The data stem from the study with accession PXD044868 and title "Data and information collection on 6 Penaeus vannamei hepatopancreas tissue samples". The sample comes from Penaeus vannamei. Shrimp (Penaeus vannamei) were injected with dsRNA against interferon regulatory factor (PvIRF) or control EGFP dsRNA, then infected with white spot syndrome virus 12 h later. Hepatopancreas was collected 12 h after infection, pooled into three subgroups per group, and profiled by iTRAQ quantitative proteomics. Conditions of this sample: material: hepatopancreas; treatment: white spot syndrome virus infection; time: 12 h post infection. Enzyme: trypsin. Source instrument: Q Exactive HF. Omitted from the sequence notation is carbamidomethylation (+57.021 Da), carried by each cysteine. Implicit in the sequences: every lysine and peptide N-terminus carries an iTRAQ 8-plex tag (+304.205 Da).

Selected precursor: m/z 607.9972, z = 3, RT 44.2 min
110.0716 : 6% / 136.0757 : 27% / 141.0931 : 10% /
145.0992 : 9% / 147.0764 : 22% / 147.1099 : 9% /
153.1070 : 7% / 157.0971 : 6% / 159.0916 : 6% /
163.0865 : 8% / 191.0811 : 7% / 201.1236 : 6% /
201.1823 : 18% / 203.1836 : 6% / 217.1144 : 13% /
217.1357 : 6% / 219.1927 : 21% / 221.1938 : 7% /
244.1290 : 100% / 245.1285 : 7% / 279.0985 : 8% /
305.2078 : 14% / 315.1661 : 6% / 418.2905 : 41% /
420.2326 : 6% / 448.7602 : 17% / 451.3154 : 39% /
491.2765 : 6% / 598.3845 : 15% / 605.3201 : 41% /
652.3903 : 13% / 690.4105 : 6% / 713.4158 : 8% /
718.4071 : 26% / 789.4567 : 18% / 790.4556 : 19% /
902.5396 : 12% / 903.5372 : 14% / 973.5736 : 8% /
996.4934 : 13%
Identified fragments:
- y(1) +K, 451.3154
- y(2) +F, 598.3845
- y(3) +D, 713.4158
- b(2) +GE, 491.2765
- b(3) +N, 605.3201
- b(4) +I, 718.4071
- b(6) +YD, 996.4934
- a(4), 690.4105
- imm(Y), 136.0757
Leading candidate: GENIYDLDFK (99%)
PTMs: only the fixed ones | Molecular formula: C69[13C]14H128N18[15N]2O25 | Error: -4.0 ppm | Bond coverage: 7 of 9 | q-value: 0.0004 | Source protein: phosphopyruvate hydratase (eno, G3GDU2) | Species: Penaeus vannamei | Precursor neutral mass: 1820.970 Da